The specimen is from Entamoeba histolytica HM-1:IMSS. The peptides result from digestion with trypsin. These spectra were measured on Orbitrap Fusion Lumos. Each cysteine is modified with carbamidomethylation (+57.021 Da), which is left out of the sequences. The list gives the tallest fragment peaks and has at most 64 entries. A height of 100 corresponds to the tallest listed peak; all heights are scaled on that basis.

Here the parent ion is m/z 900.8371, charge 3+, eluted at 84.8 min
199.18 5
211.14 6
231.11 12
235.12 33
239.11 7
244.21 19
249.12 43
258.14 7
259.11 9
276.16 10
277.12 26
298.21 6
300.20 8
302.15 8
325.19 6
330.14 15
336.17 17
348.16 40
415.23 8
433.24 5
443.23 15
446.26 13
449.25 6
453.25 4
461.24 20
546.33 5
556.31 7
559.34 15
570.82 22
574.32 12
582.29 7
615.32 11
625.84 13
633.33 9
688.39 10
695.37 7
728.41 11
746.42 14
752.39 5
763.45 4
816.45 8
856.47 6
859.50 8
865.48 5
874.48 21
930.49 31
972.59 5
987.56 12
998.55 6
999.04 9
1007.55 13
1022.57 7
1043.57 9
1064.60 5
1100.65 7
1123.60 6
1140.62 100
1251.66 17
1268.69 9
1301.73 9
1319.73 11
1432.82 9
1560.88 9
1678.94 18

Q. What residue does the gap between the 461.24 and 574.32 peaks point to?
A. Spacing 113.08 -> leucine or isoleucine (L/I), residue mass 113.08.

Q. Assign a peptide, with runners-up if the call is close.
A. EFALIIPHTPSLIQPINQELGIEK
Probability correct: 99%

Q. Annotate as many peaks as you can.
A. 1140.62 = y10, 249.12 = a2, 348.16 = b3, 235.12 = internal-PH, 930.49 = y8, 277.12 = b2, 570.82 = y10^2, 461.24 = b4, 1678.94 = y15, 336.17 = internal-PHT, 1251.66 = y11-17, 330.14 = b3-18, 559.34 = y5, 443.23 = b4-18, 446.26 = y4, 1007.55 = y18^2, 625.84 = y11-18^2, 574.32 = b5, 1319.73 = b12, 276.16 = y2, 688.39 = y6, 259.11 = b2-18, 633.33 = internal-PHTPSL, 1432.82 = b13, 999.04 = y18-17^2, 1043.57 = y9, 1268.69 = y11, 1301.73 = b12-18, 1560.88 = b14, 816.45 = y7, 582.29 = internal-PINQE, 556.31 = b5-18, 695.37 = internal-PINQEL, 258.14 = y2-18, 239.11 = internal-HT, 1022.57 = b9, 211.14 = internal-IP, 298.21 = internal-ALI, 449.25 = internal-IPHT, 325.19 = internal-PIN, 998.55 = b18-17^2, 1123.60 = y10-17, 433.24 = a4, 546.33 = a5, 453.25 = internal-QPIN

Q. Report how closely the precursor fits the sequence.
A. Since the calculated m/z is 900.8372, the error works out to -0.1 ppm.

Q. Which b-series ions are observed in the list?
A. b2, b3, b4, b5, b9, b12, b13 and b14.

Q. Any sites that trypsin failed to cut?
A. No.

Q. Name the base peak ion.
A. The peak at m/z 1140.62 belongs to y10, i.e. the last 10 residues (PINQELGIEK), charge 1+.